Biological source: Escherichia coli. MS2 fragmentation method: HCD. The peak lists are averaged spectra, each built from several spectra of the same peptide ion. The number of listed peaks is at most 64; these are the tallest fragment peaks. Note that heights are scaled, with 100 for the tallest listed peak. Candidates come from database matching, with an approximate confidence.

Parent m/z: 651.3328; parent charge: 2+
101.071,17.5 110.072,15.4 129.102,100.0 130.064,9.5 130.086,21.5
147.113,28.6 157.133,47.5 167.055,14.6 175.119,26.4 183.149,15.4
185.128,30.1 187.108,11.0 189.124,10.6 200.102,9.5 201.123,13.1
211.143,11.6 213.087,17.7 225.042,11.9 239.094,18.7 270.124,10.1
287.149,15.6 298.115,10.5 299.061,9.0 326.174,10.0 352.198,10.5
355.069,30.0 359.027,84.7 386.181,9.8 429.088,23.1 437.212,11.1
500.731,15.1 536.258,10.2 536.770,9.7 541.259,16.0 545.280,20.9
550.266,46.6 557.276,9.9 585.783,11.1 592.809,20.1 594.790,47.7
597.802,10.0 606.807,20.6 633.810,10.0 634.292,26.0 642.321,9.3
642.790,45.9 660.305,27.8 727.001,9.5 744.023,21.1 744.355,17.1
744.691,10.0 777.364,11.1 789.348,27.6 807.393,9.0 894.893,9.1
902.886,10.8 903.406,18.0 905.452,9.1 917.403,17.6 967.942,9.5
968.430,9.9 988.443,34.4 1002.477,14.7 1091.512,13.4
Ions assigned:
- a2, 183.149
- y2, 189.124
- b2, 211.143
- b3, 326.174
- b10^2, 557.276
- y11-H2O^2, 585.783
- y11^2, 594.790
- b11-H2O^2, 597.802
- b11^2, 606.807
- precursor-H2O^2, 642.321
- y7, 777.364
- y8, 905.452
- y10, 1091.512
Candidate: LPDAKDKEESVA
Probability: 99%
PTMs: none
Molecular formula: C55H92N14O22
Share of listed intensity explained: 15%
Bond coverage: 7 of 11
Protein match: Polyamine export protein (paeA, P0AE45)
Protein's organism: Escherichia coli